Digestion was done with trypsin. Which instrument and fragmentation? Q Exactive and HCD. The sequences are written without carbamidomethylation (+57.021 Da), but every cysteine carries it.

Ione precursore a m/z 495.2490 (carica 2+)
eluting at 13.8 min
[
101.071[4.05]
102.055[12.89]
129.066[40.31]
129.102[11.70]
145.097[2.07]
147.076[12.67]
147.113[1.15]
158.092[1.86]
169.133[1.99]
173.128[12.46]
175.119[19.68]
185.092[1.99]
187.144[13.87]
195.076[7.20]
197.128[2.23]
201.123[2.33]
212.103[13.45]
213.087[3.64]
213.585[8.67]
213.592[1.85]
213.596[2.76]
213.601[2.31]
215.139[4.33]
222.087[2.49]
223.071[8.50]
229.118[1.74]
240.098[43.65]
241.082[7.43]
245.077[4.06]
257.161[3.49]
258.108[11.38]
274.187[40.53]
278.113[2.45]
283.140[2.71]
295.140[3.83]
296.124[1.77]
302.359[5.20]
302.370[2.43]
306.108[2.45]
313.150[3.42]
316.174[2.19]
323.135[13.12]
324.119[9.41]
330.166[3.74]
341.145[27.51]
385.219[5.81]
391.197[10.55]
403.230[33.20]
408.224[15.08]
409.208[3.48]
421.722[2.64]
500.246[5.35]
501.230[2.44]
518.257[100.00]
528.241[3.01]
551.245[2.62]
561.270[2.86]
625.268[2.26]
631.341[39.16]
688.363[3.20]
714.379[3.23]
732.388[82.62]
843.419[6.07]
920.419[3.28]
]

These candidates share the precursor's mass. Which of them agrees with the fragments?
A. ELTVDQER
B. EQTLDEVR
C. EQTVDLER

Final answer: B, EQTLDEVR. Matched fragment ions of the b and y series: 1 for A, 8 for B and 5 for C.

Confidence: 99%
Matched peaks:
imm(Q) 101.071
a1 102.055
y1-NH3 158.092
y1 175.119
int. TL-CO 187.144
int. TL-H2O 197.128
int. LD-CO 201.123
int. TL 215.139
int. LD 229.118
b2-H2O 240.098
b2-NH3 241.082
int. DE 245.077
y2-NH3 257.161
b2 258.108
y2 274.187
y5^2+ 316.174
int. TLD 330.166
b3-H2O 341.145
y3-H2O 385.219
y3 403.230
y7-H2O^2+ 421.722
y4-H2O 500.246
y4-NH3 501.230
y4 518.257
y5 631.341
y6-H2O 714.379
y6 732.388
y7-NH3 843.419